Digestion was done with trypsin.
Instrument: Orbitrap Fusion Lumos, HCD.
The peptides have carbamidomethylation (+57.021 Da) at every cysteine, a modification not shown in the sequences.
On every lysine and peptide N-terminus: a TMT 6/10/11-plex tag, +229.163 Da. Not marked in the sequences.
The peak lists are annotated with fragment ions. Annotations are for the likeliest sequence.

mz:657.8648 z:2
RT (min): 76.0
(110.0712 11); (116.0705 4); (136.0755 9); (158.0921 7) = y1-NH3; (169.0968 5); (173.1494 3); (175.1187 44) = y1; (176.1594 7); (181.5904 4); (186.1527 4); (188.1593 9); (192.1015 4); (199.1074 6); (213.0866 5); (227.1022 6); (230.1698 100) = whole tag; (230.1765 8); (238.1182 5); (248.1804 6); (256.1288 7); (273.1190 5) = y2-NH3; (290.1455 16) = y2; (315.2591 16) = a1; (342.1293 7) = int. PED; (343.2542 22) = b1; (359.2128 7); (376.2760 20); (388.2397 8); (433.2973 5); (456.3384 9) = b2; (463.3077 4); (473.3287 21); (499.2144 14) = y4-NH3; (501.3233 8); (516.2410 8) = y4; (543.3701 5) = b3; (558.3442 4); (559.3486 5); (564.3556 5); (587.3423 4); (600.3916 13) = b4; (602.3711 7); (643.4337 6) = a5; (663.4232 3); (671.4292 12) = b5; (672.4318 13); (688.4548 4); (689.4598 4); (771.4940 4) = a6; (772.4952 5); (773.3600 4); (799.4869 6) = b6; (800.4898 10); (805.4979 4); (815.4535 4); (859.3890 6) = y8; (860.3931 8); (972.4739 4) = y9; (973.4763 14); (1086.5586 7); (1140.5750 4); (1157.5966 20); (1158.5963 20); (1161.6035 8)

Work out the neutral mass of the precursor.
1313.715 Da, where the mass equals 2 times (m/z − 1.00728).

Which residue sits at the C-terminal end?
It is arginine (R).

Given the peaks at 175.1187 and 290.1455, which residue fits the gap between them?
The residue matching the gap of 115.0268 is aspartate (D), residue mass 115.0269.

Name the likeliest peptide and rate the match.
LLSGAQPEDR
Chance of being right: 99%

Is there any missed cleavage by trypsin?
No, none.